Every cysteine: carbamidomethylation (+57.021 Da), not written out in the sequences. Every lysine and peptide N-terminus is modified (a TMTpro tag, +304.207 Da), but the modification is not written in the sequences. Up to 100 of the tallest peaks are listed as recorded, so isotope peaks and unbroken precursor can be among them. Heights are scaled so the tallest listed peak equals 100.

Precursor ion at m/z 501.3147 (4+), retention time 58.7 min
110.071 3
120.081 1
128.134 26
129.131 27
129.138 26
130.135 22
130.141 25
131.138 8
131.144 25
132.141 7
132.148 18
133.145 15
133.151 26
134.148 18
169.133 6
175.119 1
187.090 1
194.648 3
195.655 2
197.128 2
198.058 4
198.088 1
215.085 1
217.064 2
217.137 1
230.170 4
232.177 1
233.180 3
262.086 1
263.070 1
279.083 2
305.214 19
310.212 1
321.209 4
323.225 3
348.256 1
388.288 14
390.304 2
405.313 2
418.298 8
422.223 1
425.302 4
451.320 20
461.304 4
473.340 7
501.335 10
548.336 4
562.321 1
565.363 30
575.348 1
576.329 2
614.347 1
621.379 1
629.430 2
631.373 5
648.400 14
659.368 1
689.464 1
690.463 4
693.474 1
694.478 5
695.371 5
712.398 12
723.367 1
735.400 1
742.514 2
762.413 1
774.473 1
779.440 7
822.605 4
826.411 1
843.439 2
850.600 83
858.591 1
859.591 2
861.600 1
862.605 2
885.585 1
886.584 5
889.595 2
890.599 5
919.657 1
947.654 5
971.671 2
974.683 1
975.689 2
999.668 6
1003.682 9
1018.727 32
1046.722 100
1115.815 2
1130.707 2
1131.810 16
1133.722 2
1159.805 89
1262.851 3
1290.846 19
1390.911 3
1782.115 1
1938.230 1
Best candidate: IKPVLMM(+15.99)NK
Certainty: firm, 99%
Modified residues: oxidation on M7
Explained intensity: 82%
Bonds covered: 8 of 8
Taxon: Rattus norvegicus
Observed mass: 2001.230 Da
Explained peaks: tag reporter at 128.134, tag reporter at 129.131, tag reporter at 129.138, tag reporter at 130.135, tag reporter at 130.141, tag reporter at 131.138, tag reporter at 131.144, tag reporter at 132.141, tag reporter at 132.148, tag reporter at 133.145, tag reporter at 133.151, tag reporter at 134.148, internal PV-CO at 169.133, internal PV at 197.128, internal M(+15.99)N at 262.086, internal MM(+15.99) at 279.083, tag ion at 305.214, internal PVL at 310.212, a(1) at 390.304, b(1) at 418.298, y(4)^2 at 422.223, y(1) at 451.320, y(2)-NH3 at 548.336, y(2) at 565.363, internal KPV at 629.430, y(3)-CH4SO at 648.400, y(3)-NH3 at 695.371, y(3) at 712.398, internal KPVL at 742.514, y(4)-CH4SO at 779.440, a(2) at 822.605, y(4)-NH3 at 826.411, y(4) at 843.439, b(2) at 850.600, a(3) at 919.657, b(3) at 947.654, a(4) at 1018.727, b(4) at 1046.722, a(5) at 1131.810, b(5) at 1159.805, a(6) at 1262.851, b(6) at 1290.846

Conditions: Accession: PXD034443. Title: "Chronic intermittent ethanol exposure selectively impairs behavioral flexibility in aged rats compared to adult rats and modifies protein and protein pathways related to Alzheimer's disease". The sample material stems from Rattus norvegicus. Sample conditions: material: hippocampus; time: aged (70 weeks old at start); tmt mix: ethanol gavage and water gavage rats; fraction: 3. Cleavage enzyme: trypsin. Source instrument: Q Exactive HF.